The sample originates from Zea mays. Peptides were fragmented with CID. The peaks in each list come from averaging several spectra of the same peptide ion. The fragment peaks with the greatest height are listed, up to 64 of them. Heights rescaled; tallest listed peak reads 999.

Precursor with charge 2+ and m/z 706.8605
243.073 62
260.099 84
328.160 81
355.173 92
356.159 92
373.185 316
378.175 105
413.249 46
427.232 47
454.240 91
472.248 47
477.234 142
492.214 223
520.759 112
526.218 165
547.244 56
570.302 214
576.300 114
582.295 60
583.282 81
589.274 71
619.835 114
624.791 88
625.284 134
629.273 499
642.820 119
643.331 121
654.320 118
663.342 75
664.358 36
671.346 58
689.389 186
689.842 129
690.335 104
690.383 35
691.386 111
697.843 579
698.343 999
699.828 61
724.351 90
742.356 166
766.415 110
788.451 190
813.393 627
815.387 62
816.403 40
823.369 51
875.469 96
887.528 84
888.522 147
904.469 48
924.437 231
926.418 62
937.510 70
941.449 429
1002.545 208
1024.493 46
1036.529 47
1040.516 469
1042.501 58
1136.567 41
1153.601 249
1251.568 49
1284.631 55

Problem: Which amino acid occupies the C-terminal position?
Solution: Lysine (K)

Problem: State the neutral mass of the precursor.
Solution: Taking the proton mass 1.00728 off the m/z and then multiplying by 2 gives 1411.706 Da.

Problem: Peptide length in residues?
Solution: The peptide is 12 residues long.

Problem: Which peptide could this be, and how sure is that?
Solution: QMLVQAIHNC(cam)AK (99%)

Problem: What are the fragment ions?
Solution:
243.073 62 b2-NH3
260.099 84 b2
328.160 81 ?
355.173 92 b3-H2O
356.159 92 b3-NH3
373.185 316 b3
378.175 105 y3
413.249 46 ?
427.232 47 ?
454.240 91 b4-H2O
472.248 47 b4
477.234 142 ?
492.214 223 y4
520.759 112 y9++
526.218 165 ?
547.244 56 ?
570.302 214 ?
576.300 114 ?
582.295 60 b5-H2O
583.282 81 b5-NH3
589.274 71 b10-H2O++
619.835 114 ?
624.791 88 b11-H2O++
625.284 134 b11-NH3++
629.273 499 y5
642.820 119 y11++
643.331 121 y11++ isotope
654.320 118 b6-NH3
663.342 75 ?
664.358 36 ?
671.346 58 b6
689.389 186 ?
689.842 129 ?
690.335 104 ?
690.383 35 ?
691.386 111 ?
697.843 579 prec-H2O++
698.343 999 prec-NH3++
699.828 61 ?
724.351 90 ?
742.356 166 y6
766.415 110 b7-H2O
788.451 190 ?
813.393 627 y7
815.387 62 ?
816.403 40 ?
823.369 51 ?
875.469 96 ?
887.528 84 ?
888.522 147 ?
904.469 48 b8-NH3
924.437 231 ?
926.418 62 ?
937.510 70 ?
941.449 429 y8
1002.545 208 ?
1024.493 46 ?
1036.529 47 ?
1040.516 469 y9
1042.501 58 ?
1136.567 41 y10-NH3
1153.601 249 y10
1251.568 49 ?
1284.631 55 y11

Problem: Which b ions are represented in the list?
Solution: b2, b3, b4 and b6.

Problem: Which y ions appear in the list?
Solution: y3, y4, y5, y6, y7, y8, y9, y10 and y11.

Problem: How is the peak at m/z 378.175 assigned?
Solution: m/z 378.175 is identified as y3, representing the last 3 residues (CAK), charge 1+.

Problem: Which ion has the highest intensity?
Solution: m/z 698.343 is due to prec-NH3++, that is, the whole peptide after loss of ammonia.